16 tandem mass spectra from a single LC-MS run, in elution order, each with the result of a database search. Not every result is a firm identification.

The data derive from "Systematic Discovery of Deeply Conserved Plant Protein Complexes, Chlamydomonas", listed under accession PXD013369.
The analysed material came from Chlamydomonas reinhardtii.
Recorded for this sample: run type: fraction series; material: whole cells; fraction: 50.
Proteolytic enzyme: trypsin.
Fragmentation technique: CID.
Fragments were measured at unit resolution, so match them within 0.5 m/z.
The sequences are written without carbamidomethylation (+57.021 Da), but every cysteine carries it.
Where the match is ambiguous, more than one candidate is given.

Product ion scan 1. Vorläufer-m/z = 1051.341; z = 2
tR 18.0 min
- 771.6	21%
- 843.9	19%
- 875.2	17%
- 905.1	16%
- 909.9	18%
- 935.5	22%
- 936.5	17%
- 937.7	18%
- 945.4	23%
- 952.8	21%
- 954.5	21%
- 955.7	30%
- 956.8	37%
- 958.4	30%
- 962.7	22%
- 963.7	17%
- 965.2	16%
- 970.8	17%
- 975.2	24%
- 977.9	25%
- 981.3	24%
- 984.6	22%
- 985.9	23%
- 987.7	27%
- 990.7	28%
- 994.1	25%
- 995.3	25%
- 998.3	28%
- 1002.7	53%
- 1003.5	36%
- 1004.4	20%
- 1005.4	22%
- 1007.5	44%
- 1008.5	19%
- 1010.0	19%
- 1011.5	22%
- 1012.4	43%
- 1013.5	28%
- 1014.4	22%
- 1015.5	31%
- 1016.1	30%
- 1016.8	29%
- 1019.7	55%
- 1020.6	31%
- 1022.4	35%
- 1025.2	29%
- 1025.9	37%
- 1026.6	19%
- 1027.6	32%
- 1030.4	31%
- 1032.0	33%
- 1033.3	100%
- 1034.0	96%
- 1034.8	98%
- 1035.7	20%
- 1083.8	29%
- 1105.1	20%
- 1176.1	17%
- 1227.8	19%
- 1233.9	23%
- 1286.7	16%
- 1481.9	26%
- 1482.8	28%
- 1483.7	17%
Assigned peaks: no ion series assigned
First choice: none found

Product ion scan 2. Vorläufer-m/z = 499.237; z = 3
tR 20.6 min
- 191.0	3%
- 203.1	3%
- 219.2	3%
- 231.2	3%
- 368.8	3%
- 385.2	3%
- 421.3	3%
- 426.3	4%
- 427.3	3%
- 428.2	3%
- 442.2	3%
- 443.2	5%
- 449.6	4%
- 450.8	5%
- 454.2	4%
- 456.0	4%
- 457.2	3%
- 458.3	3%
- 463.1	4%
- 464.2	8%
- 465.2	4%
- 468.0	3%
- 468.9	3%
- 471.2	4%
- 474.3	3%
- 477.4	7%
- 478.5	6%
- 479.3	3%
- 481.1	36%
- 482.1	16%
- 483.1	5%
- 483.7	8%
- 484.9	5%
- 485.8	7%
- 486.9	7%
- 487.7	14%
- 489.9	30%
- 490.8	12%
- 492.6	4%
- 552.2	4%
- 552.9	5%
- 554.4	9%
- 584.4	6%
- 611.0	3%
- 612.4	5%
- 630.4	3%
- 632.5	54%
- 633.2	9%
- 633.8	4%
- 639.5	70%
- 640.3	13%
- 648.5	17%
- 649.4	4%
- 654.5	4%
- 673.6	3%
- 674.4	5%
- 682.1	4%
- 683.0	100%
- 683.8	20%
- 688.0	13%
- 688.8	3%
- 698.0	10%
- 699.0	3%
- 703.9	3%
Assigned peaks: no ion series assigned
First choice: unassigned

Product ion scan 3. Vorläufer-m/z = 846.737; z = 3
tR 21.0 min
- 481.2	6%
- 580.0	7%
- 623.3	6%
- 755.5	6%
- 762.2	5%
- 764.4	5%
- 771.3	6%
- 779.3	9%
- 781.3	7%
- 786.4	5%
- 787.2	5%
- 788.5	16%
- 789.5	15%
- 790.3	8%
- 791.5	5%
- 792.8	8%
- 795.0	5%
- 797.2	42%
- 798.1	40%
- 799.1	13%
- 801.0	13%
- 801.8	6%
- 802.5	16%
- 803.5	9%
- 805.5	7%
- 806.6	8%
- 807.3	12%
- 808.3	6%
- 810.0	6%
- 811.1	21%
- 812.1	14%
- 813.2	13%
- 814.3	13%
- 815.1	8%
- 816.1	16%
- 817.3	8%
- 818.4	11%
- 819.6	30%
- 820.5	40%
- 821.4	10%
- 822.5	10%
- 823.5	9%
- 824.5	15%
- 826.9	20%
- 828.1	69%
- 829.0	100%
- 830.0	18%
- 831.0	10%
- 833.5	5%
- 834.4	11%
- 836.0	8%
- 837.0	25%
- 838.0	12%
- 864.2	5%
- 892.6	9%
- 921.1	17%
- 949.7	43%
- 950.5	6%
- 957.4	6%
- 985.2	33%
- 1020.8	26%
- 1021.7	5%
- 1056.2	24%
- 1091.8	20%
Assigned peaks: [(957.4, "y10"), (771.3, "y17(2+)"), (864.2, "y20(2+)"), (892.6, "y21(2+)"), (921.1, "y22(2+)"), (949.7, "y23(2+)"), (985.2, "y24(2+)"), (1020.8, "y25(2+)"), (1056.2, "y26(2+)"), (1091.8, "y27(2+)"), (755.5, "b12"), (481.2, "b8-H2O"), (623.3, "b10-H2O"), (828.1, "y32(3+) or y19(2+)")]
First choice: GGGGGAAAAAGGGAGGGAEGAAKPLGGAENGSR
P(correct): 0.90
Modified residues: none
Calculated mass: 2537.1967 Da
Intensity explained: 28%
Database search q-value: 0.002
Protein match: DNA-directed DNA polymerase family A palm domain-containing protein (CHLRE_08g363837v5, A0A2K3DGR3)
Residues the ladder does not order: G1-A6, A14-G16, G17-K23, P24-R33

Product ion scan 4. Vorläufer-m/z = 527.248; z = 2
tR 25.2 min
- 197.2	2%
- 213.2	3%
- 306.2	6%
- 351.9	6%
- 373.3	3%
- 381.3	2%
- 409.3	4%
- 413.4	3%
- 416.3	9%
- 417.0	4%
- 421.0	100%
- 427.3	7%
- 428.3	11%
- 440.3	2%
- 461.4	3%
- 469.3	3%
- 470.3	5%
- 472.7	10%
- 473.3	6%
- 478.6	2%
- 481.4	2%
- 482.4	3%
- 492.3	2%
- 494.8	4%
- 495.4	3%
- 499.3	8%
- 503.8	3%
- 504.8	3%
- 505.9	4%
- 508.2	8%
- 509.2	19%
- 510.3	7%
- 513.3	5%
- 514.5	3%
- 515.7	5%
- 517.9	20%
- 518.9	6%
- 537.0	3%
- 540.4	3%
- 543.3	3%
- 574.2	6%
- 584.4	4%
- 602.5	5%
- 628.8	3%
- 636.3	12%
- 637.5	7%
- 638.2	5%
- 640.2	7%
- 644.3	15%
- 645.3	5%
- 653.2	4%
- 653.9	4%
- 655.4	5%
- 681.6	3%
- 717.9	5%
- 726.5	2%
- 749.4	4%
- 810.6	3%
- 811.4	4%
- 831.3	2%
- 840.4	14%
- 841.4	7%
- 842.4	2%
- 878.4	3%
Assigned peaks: no ion series assigned
First choice: unknown

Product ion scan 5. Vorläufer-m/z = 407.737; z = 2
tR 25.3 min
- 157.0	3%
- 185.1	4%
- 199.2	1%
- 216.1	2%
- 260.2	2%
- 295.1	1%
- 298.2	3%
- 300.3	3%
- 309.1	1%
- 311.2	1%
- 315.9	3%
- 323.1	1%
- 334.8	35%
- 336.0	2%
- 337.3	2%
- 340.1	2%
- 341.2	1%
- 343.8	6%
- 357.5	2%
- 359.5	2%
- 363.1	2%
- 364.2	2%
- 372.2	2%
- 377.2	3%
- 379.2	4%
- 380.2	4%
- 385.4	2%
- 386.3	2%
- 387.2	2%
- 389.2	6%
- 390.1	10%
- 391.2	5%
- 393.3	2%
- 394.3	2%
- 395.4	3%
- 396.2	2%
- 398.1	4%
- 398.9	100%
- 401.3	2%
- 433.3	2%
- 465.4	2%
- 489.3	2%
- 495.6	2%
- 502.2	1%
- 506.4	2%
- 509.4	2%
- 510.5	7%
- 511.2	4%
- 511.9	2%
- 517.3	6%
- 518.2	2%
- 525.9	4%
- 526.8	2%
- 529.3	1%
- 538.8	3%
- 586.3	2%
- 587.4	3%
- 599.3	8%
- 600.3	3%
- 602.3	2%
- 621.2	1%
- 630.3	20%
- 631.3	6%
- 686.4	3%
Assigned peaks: [(389.2, "y3"), (599.3, "y5"), (686.4, "y6"), (334.8, "y6-H2O(2+)"), (398.9, "p-H2O(2+)"), (600.3, "y5 13C")]
First choice: AGSPLELK
P(correct): 0.85
Alternatives: anything else, 0.15
Modified residues: none
Calculated mass: 813.4596 Da
Intensity explained: 47%
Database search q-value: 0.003
Protein match: Uncharacterized protein (CHLRE_02g099300v5, A0A2K3E268)
Residues the ladder does not order: A1-G2, P4-L5, E6-K8

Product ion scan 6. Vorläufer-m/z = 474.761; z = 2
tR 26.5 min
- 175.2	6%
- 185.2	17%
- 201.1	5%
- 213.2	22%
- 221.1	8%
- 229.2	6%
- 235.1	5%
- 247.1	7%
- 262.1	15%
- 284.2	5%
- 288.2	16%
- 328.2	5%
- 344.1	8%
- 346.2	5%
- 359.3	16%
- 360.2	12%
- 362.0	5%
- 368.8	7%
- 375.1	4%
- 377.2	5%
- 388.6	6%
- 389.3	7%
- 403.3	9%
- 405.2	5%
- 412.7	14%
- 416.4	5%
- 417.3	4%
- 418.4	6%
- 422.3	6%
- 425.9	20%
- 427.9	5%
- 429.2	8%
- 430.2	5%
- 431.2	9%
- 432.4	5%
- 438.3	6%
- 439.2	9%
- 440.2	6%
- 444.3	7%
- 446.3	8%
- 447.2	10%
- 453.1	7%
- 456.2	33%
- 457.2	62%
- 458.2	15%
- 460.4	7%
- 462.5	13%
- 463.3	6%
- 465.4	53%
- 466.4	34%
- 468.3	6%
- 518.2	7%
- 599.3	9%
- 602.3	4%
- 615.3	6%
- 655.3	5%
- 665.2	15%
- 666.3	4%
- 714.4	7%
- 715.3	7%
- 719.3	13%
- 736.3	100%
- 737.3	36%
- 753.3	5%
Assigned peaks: no ion series assigned
First choice: no peptide assigned

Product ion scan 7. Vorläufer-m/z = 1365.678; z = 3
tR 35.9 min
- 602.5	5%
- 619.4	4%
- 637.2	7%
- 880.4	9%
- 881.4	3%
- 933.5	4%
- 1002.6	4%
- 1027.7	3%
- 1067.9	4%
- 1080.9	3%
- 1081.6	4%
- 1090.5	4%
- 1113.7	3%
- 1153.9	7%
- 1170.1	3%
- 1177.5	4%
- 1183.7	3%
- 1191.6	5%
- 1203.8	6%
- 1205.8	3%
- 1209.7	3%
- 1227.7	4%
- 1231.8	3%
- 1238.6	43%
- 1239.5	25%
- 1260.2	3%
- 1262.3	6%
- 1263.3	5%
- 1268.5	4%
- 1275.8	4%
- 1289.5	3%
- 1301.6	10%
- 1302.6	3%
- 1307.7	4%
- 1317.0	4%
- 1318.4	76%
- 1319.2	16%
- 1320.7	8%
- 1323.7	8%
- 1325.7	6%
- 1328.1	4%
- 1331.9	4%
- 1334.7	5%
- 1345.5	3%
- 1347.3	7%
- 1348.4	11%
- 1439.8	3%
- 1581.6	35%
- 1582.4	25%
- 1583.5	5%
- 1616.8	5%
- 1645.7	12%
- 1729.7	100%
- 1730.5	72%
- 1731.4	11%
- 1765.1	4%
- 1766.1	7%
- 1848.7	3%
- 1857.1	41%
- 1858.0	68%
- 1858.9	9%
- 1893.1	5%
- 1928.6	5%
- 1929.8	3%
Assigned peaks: no ion series assigned
First choice: unidentified

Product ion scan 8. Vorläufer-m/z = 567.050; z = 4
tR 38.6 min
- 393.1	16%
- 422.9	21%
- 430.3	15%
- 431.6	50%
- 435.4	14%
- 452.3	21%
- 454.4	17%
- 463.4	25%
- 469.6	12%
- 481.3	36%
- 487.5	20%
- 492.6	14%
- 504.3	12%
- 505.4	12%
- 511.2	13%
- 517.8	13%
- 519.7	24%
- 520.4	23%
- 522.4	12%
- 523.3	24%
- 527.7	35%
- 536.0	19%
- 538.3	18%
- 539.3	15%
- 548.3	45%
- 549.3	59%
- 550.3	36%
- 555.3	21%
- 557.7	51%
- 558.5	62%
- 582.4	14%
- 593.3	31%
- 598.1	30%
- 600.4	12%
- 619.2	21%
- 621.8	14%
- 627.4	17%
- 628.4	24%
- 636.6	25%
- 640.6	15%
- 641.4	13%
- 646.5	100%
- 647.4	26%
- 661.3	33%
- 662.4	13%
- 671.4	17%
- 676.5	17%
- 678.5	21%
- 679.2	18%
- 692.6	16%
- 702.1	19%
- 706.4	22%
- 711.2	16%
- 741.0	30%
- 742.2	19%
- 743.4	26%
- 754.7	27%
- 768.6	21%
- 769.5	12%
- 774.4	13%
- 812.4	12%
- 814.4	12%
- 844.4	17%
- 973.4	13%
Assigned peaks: no ion series assigned
First choice: no peptide assigned

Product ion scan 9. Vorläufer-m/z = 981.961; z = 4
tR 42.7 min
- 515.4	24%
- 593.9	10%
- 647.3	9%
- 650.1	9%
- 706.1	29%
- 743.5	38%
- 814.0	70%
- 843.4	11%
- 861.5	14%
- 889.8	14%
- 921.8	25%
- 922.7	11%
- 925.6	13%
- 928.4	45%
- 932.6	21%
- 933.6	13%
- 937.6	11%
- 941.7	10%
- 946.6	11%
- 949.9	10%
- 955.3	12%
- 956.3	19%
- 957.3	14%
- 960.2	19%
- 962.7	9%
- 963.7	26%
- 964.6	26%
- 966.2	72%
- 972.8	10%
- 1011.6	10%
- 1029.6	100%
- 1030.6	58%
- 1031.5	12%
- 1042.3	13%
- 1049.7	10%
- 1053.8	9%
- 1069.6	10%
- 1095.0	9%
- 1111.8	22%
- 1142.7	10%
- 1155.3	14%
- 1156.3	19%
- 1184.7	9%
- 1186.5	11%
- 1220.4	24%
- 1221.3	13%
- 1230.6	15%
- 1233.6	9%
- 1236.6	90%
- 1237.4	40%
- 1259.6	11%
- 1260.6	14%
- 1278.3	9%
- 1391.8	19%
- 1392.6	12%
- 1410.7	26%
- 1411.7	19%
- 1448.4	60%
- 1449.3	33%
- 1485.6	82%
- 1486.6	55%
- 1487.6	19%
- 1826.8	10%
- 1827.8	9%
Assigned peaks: no ion series assigned
First choice: unknown

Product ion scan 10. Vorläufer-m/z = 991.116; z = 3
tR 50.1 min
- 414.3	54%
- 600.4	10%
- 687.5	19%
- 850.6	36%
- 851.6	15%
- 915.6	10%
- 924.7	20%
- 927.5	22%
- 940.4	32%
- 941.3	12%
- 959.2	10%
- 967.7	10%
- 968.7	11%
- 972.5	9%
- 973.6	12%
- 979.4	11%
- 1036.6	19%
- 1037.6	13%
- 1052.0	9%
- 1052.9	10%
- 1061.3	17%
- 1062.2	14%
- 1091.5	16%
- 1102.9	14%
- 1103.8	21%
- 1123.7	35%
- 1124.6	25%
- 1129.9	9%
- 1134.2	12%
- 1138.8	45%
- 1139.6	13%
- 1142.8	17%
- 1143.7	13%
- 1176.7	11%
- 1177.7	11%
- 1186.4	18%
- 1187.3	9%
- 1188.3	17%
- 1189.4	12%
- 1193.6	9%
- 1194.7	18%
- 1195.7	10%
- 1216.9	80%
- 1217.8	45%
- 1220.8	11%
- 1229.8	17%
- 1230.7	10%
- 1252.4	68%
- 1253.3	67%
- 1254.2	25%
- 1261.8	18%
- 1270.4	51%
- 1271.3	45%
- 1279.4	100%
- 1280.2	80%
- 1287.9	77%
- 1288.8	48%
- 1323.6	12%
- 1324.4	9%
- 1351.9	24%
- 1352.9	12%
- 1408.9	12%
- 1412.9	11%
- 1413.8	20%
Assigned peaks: no ion series assigned
First choice: no peptide assigned

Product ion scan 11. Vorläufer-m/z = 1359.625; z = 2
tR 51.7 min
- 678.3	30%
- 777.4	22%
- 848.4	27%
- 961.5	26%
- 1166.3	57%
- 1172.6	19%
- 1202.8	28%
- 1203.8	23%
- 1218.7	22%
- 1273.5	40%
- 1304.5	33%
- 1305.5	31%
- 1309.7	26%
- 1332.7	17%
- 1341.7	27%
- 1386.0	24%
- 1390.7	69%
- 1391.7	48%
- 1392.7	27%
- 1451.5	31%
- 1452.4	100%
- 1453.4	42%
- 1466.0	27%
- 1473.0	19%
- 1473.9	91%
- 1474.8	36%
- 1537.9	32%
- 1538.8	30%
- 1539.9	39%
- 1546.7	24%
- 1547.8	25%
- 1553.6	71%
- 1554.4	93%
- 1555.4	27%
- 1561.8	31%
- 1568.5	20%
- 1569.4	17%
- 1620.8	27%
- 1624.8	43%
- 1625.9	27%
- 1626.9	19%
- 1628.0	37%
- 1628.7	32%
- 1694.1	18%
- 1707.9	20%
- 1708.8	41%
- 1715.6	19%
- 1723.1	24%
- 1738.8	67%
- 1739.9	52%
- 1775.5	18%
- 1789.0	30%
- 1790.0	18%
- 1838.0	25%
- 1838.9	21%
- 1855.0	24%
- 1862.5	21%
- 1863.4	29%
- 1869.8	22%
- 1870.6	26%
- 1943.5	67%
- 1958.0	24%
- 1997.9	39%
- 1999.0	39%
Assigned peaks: no ion series assigned
First choice: no peptide assigned

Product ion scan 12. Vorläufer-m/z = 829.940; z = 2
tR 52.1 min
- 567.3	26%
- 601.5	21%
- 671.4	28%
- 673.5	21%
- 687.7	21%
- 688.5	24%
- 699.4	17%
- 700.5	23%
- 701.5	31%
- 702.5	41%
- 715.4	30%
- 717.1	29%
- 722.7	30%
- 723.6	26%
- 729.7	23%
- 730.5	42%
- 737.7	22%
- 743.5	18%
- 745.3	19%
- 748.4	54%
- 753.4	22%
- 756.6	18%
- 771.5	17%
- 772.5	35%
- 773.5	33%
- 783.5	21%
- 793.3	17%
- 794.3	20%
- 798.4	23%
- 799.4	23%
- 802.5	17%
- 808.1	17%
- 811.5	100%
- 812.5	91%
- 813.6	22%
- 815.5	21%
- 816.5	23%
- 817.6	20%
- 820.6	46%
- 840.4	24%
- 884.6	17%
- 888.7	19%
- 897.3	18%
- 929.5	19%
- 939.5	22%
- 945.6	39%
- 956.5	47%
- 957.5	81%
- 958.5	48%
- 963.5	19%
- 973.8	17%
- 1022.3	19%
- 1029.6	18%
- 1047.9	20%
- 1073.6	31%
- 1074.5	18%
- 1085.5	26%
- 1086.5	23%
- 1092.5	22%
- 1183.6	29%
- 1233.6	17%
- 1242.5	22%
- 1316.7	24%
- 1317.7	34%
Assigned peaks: [(601.5, "y5"), (702.5, "y6"), (888.7, "y7"), (945.6, "y8"), (1073.6, "y9"), (717.1, "y12(2+)"), (771.5, "b7"), (957.5, "b8"), (753.4, "b7-H2O"), (939.5, "b8-H2O"), (820.6, "p-H2O(2+)"), (958.5, "b8 13C"), (1074.5, "y9 13C")]
First choice: ILTEEQGWTLVDVR
P(correct): 0.75
Alternatives: anything else, 0.25

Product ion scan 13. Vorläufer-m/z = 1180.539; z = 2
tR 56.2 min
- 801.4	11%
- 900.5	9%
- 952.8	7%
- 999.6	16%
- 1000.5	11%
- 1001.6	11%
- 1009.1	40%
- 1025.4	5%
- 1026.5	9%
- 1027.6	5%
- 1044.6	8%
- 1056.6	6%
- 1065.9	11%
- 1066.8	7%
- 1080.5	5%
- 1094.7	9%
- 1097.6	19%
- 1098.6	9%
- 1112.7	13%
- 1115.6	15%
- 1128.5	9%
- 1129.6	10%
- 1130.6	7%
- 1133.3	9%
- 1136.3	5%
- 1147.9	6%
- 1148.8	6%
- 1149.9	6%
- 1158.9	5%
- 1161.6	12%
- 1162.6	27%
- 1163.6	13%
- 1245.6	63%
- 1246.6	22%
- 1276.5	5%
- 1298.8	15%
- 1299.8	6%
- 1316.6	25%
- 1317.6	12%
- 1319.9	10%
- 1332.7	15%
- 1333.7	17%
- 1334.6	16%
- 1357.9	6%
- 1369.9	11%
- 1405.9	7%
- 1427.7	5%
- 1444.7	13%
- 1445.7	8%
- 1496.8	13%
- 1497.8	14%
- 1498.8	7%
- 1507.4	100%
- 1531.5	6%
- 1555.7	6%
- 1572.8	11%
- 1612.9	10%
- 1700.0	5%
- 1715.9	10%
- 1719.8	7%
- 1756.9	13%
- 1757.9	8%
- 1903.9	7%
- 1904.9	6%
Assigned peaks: [(1001.6, "y7"), (1245.6, "y9"), (1316.6, "y10"), (1444.7, "y11"), (1572.8, "y12"), (1719.8, "y13"), (1009.1, "y16(2+)"), (1044.6, "b9"), (1115.6, "b10"), (1427.7, "y11-NH3"), (1555.7, "y12-NH3"), (1056.6, "y17-H2O(2+)"), (1026.5, "b9-H2O"), (1097.6, "b10-H2O"), (1246.6, "y9 13C"), (1317.6, "y10 13C"), (1445.7, "y11 13C")]
First choice: ETLPEAFQQAPFCENFEFR
P(correct): 0.99
Modified residues: only the fixed ones
Calculated mass: 2359.0579 Da
Intensity explained: 34%
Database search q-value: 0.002
Protein match: Uncharacterized protein (CHLRE_01g013350v5, A8HPE9)
Residues the ladder does not order: E1-L3, P4-A6, P11-F12, C13-R19

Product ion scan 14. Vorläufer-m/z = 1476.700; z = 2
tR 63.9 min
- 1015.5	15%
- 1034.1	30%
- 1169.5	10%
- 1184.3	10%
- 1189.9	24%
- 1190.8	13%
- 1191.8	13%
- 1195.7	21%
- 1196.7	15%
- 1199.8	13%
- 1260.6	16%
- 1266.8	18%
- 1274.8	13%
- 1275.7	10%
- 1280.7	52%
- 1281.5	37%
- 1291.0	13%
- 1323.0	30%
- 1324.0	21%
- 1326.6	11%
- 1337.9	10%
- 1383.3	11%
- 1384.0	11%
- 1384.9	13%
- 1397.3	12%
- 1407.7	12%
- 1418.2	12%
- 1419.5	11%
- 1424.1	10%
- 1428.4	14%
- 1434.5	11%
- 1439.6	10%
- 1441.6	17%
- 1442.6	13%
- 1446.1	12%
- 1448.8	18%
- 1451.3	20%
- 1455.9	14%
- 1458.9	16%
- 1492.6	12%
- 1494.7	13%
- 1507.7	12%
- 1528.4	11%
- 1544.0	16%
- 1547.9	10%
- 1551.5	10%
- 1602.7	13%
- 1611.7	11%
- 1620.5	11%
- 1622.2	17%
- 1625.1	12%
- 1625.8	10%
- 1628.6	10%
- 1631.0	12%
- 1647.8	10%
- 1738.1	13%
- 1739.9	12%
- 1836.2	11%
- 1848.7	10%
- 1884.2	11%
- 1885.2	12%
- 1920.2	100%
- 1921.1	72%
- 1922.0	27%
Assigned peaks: no ion series assigned
First choice: unknown

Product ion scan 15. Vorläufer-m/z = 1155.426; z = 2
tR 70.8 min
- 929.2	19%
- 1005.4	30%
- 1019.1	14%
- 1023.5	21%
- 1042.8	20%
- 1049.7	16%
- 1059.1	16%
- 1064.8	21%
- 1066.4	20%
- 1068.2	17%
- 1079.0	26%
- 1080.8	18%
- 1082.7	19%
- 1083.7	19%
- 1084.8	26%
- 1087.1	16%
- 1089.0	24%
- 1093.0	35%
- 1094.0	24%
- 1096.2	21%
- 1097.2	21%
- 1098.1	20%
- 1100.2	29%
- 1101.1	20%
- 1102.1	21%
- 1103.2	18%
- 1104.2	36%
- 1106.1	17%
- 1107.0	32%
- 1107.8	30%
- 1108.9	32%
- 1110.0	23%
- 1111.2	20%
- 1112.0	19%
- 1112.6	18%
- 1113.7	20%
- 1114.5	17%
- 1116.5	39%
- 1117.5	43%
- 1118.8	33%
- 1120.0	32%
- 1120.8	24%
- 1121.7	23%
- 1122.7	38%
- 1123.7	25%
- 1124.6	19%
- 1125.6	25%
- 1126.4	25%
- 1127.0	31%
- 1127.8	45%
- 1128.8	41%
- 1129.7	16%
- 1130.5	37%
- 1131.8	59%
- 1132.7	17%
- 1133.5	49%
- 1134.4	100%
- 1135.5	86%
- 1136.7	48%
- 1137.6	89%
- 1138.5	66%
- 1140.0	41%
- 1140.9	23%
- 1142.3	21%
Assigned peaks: no ion series assigned
First choice: no reliable match

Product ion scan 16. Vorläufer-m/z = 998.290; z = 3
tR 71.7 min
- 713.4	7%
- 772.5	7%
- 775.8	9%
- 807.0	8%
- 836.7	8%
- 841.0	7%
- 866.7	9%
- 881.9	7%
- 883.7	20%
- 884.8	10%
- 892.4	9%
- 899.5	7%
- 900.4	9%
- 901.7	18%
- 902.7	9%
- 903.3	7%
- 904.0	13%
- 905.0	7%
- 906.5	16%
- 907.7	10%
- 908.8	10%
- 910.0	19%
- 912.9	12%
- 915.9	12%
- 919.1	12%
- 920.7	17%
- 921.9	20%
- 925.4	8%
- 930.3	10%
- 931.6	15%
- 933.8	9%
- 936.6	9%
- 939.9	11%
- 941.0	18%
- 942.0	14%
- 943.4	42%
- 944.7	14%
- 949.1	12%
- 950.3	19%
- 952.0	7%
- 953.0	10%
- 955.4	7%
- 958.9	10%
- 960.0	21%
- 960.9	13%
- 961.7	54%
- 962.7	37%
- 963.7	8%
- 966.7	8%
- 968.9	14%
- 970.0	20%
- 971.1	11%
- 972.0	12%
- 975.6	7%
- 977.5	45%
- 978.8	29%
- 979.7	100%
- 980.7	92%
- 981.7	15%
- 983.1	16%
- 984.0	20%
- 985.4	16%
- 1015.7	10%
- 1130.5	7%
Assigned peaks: no ion series assigned
First choice: no peptide assigned